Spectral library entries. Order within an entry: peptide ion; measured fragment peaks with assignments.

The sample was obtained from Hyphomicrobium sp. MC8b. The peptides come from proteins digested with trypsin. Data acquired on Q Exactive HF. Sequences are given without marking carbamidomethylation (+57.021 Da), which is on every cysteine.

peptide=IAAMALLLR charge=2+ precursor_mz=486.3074
69.071,43
70.066,59
72.081,38
74.061,27
84.045,20
84.081,29
86.097,999 immonium L/I
104.053,48 immonium M
112.087,12 immonium R-NH3
115.087,19
120.081,78
127.087,67
129.102,30
136.075,73
156.113,22
157.133,364 a2
158.093,27 y1-NH3
175.091,61 int. AM-CO
175.119,198 y1
185.128,431 b2
199.180,32 int. LL-CO
203.085,65 int. AM
211.144,13
227.176,25 int. LL
229.100,12
256.165,126 b3
271.176,61 y2-NH3
274.121,121 int. AAM
288.203,38 y2
298.212,37 int. ALL
305.096,11
311.205,16
316.167,42 int. MAL
327.203,10
333.188,24
345.159,29 int. AAMA
359.211,24 a4
369.250,25
384.261,41 y3-NH3
387.205,47 b4
401.287,53 y3
458.242,26 b5
480.254,20
481.260,23
482.263,24
500.290,22
514.371,111 y4
585.408,253 y5
716.448,148 y6
787.485,333 y7
858.523,179 y8
Certainty: high

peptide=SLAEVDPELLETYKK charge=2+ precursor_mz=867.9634
129.102,494 y1-H2O
130.087,74 y1-NH3
141.102,100
147.112,82 y1
159.113,271
169.097,239
173.092,180 int. AE-CO
173.128,915 a2
175.119,120
185.165,232
187.108,239
201.088,708 int. AE
201.123,962 b2
213.159,120
213.312,63
217.082,50
227.102,138 int. PE
229.117,81 int. EV
240.134,48
254.149,75 b3-H2O
268.166,119
272.160,452 b3
275.208,78 y2
283.139,105
288.119,162
300.156,82 int. AEV
326.134,78
340.185,209 int. PEL
343.161,104
359.156,84
379.200,92
383.190,74 b4-H2O
399.152,133
401.203,281 b4
438.271,84 y3
494.226,101
512.236,77
539.323,179 y4
560.815,138 y9(2+)
565.265,137
582.314,120 int. PELLE
657.404,117
668.364,150 y5
759.328,79
777.343,509
781.448,148 y6
786.443,105
846.417,78
894.522,129 y7
908.497,48
914.534,96
940.407,432
966.012,103
1039.481,166
1084.649,156
1085.636,106
1110.494,65
1120.622,999 y9
1207.565,291
1213.679,99
1235.647,322 y10
1334.735,163
1335.718,92
1463.762,79 y12
Certainty: high

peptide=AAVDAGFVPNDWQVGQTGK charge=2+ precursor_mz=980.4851
143.081,74 b2
197.127,67 int. VP
204.134,70 y2
212.102,47 int. PN
215.102,40 int. VD
242.150,51 b3
244.092,90 int. DAG
245.129,41
258.109,118
276.133,126 int. AGF
286.138,83 int. AVD
304.165,47 int. GFV
305.106,46
315.138,47
327.130,120 int. PND
329.144,98
347.169,40
357.176,98 b4
363.166,87
369.177,46
375.203,70 int. AGFV
386.166,86
391.162,111 int. DAGF
414.207,40
444.190,45
445.206,43
446.241,73
459.224,54
462.194,46
472.250,44 y5-H2O
485.232,101 b6
490.264,318 y5
513.210,84 int. PNDW
515.233,48
516.243,67
517.273,48
530.251,64
533.232,147
539.281,47
543.255,59
561.265,72
587.280,55
589.331,274 y6
604.309,52 a7
614.292,79 b7-H2O
632.301,161 b7
641.265,174 int. PNDWQ
700.361,72 y7-NH3
712.342,48
717.395,82 y7
723.311,59
740.335,162 int. PNDWQV
903.468,167 y8
925.406,76
1008.452,40
1018.498,55 y9
1132.527,46 y10
1211.573,66 y11-H2O
1212.568,133 y11-NH3
1229.590,999 y11
1328.657,134 y12
1329.677,104
1443.785,191
1532.749,66 y14
Certainty: high